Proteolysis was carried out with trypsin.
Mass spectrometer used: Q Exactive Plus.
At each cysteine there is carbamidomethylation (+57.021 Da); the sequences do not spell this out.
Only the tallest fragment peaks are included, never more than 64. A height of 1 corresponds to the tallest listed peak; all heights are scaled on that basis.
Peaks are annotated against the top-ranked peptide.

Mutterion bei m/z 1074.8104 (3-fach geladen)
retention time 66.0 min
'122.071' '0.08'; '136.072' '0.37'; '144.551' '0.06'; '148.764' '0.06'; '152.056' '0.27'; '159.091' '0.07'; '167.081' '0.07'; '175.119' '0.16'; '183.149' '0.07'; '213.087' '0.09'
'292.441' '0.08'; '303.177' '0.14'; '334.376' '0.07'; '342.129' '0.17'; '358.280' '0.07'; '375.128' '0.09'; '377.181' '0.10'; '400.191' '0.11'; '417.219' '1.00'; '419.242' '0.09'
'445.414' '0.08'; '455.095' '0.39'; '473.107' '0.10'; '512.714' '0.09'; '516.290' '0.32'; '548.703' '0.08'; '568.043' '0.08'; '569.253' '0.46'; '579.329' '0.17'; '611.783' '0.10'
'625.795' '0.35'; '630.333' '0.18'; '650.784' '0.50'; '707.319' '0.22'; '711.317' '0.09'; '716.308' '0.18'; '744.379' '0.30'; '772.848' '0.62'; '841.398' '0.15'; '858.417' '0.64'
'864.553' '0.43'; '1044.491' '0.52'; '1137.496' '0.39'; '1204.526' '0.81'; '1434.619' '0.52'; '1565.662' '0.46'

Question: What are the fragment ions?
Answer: 159.091 imm(W); 175.119 y1; 183.149 a2; 213.087 int. PD; 303.177 y2; 342.129 int. PDE; 400.191 y3-NH3; 417.219 y3; 516.290 y4; 569.253 b10^2; 579.329 b5; 625.795 b11^2; 630.333 y5; 707.319 b12^2; 744.379 y6; 772.848 b13^2; 841.398 y7-NH3; 858.417 y7; 1044.491 y8; 1137.496 b10; 1204.526 y9; 1434.619 y11; 1565.662 y12

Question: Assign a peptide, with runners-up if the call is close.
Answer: LPRPDGCPDEIYMIMTECWNNNVNQR - very high